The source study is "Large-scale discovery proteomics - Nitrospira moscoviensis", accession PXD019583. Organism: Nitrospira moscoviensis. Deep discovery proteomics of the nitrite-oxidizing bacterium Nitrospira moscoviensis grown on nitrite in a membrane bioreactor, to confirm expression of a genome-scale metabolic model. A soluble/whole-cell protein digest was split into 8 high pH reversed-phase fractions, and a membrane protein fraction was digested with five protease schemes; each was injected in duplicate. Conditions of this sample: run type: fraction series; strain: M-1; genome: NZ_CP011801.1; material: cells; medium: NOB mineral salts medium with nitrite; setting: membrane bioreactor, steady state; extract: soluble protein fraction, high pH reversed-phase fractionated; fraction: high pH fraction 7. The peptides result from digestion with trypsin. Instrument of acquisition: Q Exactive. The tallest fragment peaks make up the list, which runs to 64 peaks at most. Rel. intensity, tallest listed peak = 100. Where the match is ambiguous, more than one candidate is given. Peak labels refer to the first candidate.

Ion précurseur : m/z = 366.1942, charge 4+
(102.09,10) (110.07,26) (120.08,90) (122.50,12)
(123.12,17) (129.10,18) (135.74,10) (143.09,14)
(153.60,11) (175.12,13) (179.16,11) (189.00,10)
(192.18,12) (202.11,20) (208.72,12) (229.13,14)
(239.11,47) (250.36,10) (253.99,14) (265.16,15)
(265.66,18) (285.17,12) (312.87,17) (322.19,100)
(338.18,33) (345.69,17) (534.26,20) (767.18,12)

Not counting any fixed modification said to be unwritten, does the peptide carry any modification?
No, nothing to report.

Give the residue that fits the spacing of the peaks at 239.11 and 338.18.
The gap equals 99.07 and corresponds to valine (V), which has a residue mass of 99.07.

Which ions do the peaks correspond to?
110.07 → immonium H
120.08 → immonium F
175.12 → y1
239.11 → b2
322.19 → y2
338.18 → b3
345.69 → y5(2+)
534.26 → y4

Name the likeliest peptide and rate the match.
THVFSTVRPDFR
Estimated confidence: high